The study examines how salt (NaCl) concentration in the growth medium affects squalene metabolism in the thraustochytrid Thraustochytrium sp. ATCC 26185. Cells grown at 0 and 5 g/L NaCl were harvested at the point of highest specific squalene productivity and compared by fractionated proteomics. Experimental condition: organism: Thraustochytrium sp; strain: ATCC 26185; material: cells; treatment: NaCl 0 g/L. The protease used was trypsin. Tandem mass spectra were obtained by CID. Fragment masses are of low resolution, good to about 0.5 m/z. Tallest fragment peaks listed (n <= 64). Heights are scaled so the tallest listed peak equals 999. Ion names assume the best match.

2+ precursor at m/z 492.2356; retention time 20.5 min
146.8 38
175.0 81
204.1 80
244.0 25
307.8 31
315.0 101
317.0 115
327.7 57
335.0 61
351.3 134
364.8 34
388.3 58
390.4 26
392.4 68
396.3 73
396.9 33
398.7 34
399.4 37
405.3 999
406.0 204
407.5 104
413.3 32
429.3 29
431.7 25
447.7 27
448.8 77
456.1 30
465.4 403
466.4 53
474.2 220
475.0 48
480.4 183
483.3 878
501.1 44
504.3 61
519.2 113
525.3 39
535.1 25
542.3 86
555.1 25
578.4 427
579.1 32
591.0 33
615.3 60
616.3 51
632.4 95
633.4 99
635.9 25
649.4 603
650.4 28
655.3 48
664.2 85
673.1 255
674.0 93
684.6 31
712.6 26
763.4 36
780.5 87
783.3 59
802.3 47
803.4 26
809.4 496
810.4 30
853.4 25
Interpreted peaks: 204.1 y2 +GK, 351.3 y3 +F, 465.4 y4 +N, 578.4 y5 +I, 649.4 y6 +A, 809.4 y7 +C(cam), 405.3 y7^2, 175.0 b2 +SS, 519.2 b5 +C(cam)AI, 633.4 b6 +N, 780.5 b7 +F, 632.4 y6-17, 317.0 b3-18, 388.3 b4-18, 615.3 b6-18, 763.4 b7-17, 483.3 precursor-18^2, 466.4 y4 isotope, 650.4 y6 isotope, 810.4 y7 isotope
Proposed peptides:
1) SSC(cam)AINFGK: almost certain, 99%
Modified residues: carbamidomethylation on C3; Formula: C41H66N12O14S; Monoisotopic mass: 982.4542 Da; Mass error: +2.5 ppm; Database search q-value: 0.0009; Neutral mass: 982.457 Da; Stretches of unproven order: G8-K9